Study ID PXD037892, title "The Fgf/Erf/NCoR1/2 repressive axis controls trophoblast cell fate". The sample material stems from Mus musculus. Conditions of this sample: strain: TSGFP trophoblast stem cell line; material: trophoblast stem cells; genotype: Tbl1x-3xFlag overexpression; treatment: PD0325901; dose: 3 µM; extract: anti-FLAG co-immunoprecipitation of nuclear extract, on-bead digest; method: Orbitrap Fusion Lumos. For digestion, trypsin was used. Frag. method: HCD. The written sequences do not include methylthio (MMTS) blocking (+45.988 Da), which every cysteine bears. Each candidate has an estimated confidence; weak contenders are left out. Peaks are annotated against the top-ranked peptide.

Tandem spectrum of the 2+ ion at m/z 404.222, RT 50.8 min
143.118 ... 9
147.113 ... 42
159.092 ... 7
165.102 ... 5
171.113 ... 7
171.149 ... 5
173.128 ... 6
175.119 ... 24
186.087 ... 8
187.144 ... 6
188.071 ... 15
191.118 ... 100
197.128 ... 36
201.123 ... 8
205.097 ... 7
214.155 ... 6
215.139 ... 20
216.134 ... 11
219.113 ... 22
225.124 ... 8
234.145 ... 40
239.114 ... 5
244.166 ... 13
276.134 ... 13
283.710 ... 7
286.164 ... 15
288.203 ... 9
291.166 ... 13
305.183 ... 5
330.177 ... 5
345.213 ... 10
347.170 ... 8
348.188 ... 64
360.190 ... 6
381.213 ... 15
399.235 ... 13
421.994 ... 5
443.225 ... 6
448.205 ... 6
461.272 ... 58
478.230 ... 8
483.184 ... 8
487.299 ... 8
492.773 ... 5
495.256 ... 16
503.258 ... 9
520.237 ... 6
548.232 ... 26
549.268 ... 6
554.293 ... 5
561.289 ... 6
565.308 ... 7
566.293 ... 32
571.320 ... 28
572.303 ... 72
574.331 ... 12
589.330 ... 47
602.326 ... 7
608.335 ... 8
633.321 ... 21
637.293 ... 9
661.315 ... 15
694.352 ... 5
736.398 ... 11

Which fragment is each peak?
147.113 [y1+] | 234.145 [y2+] | 291.166 [y3+] | 348.188 [y4+] | 461.272 [y5+] | 589.330 [y6+] | 736.398 [y7+] | 219.113 [b2+] | 347.170 [b3+] | 216.134 [y2-H2O+] | 330.177 [y4-H2O+] | 571.320 [y6-H2O+] | 572.303 [y6-NH3+] | 286.164 [y6-H2O++] | 360.190 [y7-NH3++] | 443.225 [b4-NH3+] | 191.118 [a2+] | 143.118 [int IG-CO] | 171.113 [int IG] | 276.134 [int FQ]

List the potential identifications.
AFQIGGSK, 0.99

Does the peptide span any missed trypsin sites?
None.